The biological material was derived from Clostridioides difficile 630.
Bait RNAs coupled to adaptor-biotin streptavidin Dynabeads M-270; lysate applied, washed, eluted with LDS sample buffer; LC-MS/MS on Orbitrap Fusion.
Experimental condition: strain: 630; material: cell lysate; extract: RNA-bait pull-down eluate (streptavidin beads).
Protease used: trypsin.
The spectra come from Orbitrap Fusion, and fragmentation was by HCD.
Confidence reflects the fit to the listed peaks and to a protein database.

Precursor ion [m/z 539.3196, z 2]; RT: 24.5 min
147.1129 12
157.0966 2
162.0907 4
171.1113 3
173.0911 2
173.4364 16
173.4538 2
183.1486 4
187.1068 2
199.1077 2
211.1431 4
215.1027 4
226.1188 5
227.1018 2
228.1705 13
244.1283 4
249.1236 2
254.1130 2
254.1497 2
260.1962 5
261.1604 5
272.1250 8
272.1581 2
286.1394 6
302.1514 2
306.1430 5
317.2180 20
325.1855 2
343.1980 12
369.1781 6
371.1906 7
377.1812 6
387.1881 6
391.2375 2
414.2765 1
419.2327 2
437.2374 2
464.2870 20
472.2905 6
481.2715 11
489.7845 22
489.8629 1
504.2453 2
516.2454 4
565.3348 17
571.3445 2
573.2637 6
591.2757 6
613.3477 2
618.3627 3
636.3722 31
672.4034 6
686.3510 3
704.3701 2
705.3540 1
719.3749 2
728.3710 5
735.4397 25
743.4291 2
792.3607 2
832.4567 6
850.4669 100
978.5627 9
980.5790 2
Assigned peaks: 850.4669 = y8, 636.3722 = y6, 735.4397 = y7, 489.7845 = y9^2, 464.2870 = y4, 317.2180 = y3, 565.3348 = y5, 228.1705 = b2, 343.1980 = b3, 147.1129 = y1, 481.2715 = y9-NH3^2, 978.5627 = y9, 832.4567 = y8-H2O, 286.1394 = internal-DVA, 377.1812 = internal-ATFG, 387.1881 = internal-DVAT, 260.1962 = y2, 306.1430 = internal-TFG, 215.1027 = internal-DV, 244.1283 = internal-KD, 211.1431 = b2-NH3, 171.1113 = internal-VA, 618.3627 = y6-H2O, 325.1855 = b3-H2O, 249.1236 = internal-TF, 187.1068 = internal-DV-CO, 272.1581 = internal-VAT, 173.0911 = internal-AT, 254.1497 = internal-VAT-H2O
Top candidate: VKDVATFGLK
Posterior probability: 99%
Mods: none
Calculated mass: 1076.6230 Da
Error: +1.5 ppm
Explained intensity: 74%
Bond coverage: 9 of 9
Protein: Precursor of the S-layer proteins (slpA, Q183M8)
Protein positions: 170-179
Taxon: Clostridioides difficile
Order not shown by the fragments: none